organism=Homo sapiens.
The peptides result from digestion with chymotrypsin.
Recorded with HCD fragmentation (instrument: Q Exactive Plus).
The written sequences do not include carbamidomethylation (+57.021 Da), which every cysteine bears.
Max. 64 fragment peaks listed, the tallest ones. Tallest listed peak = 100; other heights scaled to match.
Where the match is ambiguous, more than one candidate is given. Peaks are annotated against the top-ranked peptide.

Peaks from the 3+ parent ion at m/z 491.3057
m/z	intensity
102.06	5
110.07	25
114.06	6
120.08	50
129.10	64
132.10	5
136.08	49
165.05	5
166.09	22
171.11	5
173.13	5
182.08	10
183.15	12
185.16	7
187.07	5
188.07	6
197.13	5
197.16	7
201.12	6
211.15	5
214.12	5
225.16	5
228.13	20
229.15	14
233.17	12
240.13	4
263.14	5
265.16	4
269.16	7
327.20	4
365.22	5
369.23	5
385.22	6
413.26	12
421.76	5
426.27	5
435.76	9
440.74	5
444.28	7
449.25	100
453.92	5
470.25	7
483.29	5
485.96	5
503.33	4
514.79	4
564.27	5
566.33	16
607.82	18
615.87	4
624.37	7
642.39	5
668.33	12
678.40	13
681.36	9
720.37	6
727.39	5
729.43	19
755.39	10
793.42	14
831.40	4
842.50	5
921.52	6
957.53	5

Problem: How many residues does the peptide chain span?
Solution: A total of 12 residues.

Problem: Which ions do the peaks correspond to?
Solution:
  182.08 y1 +Y
  678.40 y5
  793.42 y6 +D
  921.52 y7 +K
  566.33 y9^2 +PI
  615.87 y10^2 +V
  225.16 b2-17
  211.15 b4-17^2
  136.08 immonium Y

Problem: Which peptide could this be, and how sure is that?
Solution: KIVPIKDIRNLY
ID confidence: 99%
Likely co-fragmented peptide: KLTTPTYGDLNHL, charge 3, m/z 491.60; its peaks: y1 132.10, y2 269.16, b4 444.28, b6 642.39, y6 668.33, y7 831.40